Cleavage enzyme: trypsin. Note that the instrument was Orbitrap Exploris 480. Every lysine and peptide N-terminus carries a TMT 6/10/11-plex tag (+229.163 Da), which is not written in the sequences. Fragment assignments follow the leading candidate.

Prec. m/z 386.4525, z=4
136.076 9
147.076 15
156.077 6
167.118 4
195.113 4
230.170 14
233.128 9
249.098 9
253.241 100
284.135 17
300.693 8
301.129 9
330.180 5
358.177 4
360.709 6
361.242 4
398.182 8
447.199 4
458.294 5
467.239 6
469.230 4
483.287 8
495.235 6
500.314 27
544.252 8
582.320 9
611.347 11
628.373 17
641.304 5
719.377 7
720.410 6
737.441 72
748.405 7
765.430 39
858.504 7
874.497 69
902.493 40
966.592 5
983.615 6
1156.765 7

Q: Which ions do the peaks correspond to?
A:
- y1, 147.076
- y2, 284.135
- y3, 447.199
- y4, 544.252
- y5, 641.304
- b3, 500.314
- b4, 628.373
- b5, 765.430
- b6, 902.493
- b3-NH3, 483.287
- b4-NH3, 611.347
- b5-NH3, 748.405
- a5, 737.441
- a6, 874.497
- internal-PPY, 358.177
- internal-PYH, 398.182
- internal-HHPP, 469.230
- internal-HPPY, 495.235
- immonium Y, 136.076
- tag ion, 230.170

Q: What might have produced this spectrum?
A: GGRQHHPPYHQ
Chance of being right: 0.99

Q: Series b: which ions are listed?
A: b3, b4, b5 and b6.

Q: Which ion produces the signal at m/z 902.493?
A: m/z 902.493 is b6: the first 6 residues (GGRQHH), charge 1+.

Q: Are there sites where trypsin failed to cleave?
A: No cut occurred after R3, so the count is 1.

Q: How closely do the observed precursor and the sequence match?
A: The theoretical m/z is 386.4523, which gives an error of +0.4 ppm.